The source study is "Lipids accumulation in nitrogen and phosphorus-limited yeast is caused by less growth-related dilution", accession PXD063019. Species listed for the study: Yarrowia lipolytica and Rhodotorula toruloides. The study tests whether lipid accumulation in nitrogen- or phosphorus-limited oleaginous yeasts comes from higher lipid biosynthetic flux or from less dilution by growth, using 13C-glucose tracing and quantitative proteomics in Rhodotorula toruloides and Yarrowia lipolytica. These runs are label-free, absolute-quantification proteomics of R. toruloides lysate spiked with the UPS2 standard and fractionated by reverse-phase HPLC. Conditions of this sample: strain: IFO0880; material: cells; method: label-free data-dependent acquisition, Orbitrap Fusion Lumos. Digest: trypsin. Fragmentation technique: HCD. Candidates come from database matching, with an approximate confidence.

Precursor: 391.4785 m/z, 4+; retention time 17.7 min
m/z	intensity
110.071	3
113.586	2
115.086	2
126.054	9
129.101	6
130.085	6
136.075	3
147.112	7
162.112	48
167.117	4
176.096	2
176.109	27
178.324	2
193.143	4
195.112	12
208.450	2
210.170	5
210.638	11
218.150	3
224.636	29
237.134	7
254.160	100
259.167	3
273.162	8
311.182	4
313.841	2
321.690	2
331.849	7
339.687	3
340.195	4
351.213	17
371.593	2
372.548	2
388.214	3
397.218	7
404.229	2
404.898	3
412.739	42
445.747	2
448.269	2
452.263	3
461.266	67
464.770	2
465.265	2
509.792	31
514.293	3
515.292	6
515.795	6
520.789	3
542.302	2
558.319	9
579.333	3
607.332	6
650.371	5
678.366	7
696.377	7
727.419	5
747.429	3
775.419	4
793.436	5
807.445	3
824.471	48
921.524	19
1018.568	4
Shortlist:
1. RPPPPPPPGRPGAAAK | near certain
Formula: C71H115N23O17
Backbone bonds with an ion: 10 of 15
Peaks accounted for: 129.101: y1-H2O, 130.085: y1-NH3, 147.112: y1, 167.117: PP-CO internal, 176.109: b3^2+, 195.112: PP internal, 218.150: y2, 224.636: b4^2+, 237.134: b2-NH3, 254.160: b2, 273.162: b5^2+, 311.182: PGR internal, 321.690: b6^2+, 340.195: y11^3+, 351.213: b3, 372.548: y12^3+, 404.229: y9-NH3^2+, 404.898: y13^3+, 412.739: y9^2+, 448.269: b4, 461.266: y10^2+, 509.792: y11^2+, 514.293: y6, 558.319: y12^2+, 727.419: y8, 807.445: y9-NH3, 824.471: y9, 921.524: y10, 1018.568: y11